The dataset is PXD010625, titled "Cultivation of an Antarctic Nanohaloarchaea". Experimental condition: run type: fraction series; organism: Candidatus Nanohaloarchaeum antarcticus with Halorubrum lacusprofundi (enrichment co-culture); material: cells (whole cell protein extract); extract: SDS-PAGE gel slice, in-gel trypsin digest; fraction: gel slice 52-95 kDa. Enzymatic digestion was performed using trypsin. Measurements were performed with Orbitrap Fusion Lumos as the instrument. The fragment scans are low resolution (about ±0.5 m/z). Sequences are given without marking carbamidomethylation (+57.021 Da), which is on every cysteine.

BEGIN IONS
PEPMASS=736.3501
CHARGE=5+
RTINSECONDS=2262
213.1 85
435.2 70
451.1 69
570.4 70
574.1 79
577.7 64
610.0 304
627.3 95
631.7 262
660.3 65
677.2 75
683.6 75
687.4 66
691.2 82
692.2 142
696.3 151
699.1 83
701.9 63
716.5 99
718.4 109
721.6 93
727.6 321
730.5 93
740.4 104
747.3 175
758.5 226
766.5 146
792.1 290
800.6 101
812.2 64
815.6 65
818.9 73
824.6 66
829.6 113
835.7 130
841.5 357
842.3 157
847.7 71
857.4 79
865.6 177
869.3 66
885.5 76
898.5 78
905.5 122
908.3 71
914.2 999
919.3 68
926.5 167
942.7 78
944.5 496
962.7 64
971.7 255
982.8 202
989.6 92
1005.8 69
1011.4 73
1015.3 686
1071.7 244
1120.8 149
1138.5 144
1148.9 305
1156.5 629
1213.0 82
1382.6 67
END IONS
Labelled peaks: {"y3": 435.2, "y15(3+)": 610.0, "b10(2+)": 627.3, "y17(3+)": 677.2, "y11(2+) or b11(2+)": 692.2, "y12(2+)": 727.6, "b6-H2O": 740.4, "y19(3+)": 747.3, "b6": 758.5, "y13(2+)": 792.1, "y22(3+)": 841.5, "y14(2+)": 865.6, "b15(2+)": 869.3, "y7": 885.5, "y15(2+)": 914.2, "b16(2+) or b7-H2O": 926.5, "b7": 944.5, "y16-H2O(2+)": 962.7, "y16(2+)": 971.7, "y17(2+)": 1015.3, "y18(2+)": 1071.7, "b9-H2O": 1138.5, "y20(2+) or b20(2+)": 1148.9, "b9": 1156.5, "y21(2+)": 1213.0}
Assignment: ELDRDEWPDPEGPLSDPFEAIDRLPESHPYR
Match confidence: confident
Theoretical neutral mass: 3676.7070 Da
Precursor error: +1.9 ppm
Matched intensity: 64%
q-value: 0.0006
Neutral mass: 3676.714 Da